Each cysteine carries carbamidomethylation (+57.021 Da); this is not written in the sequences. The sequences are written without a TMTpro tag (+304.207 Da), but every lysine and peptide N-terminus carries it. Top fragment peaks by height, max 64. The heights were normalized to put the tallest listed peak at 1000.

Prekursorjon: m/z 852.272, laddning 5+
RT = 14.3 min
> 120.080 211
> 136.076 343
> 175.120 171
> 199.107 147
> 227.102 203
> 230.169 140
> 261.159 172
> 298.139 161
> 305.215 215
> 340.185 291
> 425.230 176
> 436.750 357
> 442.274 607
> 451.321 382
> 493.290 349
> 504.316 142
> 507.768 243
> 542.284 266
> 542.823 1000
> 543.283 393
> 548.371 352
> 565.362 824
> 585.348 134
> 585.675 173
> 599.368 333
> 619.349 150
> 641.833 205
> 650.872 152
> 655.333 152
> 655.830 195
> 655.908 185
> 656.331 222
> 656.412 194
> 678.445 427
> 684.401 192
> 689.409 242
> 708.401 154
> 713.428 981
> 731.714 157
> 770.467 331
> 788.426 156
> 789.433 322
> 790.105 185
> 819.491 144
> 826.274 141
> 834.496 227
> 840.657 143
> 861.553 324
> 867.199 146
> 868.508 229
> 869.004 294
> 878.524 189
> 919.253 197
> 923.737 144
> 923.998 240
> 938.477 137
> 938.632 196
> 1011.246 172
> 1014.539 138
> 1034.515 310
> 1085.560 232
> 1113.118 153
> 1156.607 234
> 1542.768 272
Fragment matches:
* 451.321 = y(1) +K
* 565.362 = y(2) +N
* 678.445 = y(3) +L
* 1113.118 = y(15)++
* 436.750 = b(5)++
* 493.290 = b(6)++ +L
* 542.823 = b(7)++ +V
* 599.368 = b(8)++ +L
* 655.908 = b(9)++ +L
* 713.428 = b(10)++ +D
* 868.508 = b(13)-H2O++
* 869.004 = b(13)-NH3++
* 136.076 = imm. Y
* 305.215 = tag ion
* 656.412 = b(9)++ iso1
Likeliest peptide: IYPHGLVLLDLQSYDGDAQGKEEIDSILNK with an M+1 precursor
Certainty: fairly high, 90%
Competing matches: n/a
Formula: C173[13C]21H310N40[15N]6O59 | Matched intensity: 38% | Backbone bonds with an ion: 10 of 29 | Protein: Spermine synthase (SMS, P52788) | Residues: 63-92 | Organism: Homo sapiens | Neutral mass: 4256.324 Da (M+1 peak) | Residues whose order the peaks leave open: I1-G5, L11-D15, G16-I27

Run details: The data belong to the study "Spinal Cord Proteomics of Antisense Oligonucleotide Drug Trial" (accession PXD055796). The specimen is from Homo sapiens. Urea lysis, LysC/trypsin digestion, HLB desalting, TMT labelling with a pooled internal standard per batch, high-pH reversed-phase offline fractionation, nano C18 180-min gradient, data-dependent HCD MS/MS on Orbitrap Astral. Conditions of this sample: run type: fraction series; material: spinal cord tissue; extract: high-pH reversed-phase peptide fraction; fraction: 06. Proteins were digested with trypsin. Which instrument and fragmentation? Orbitrap Astral and HCD.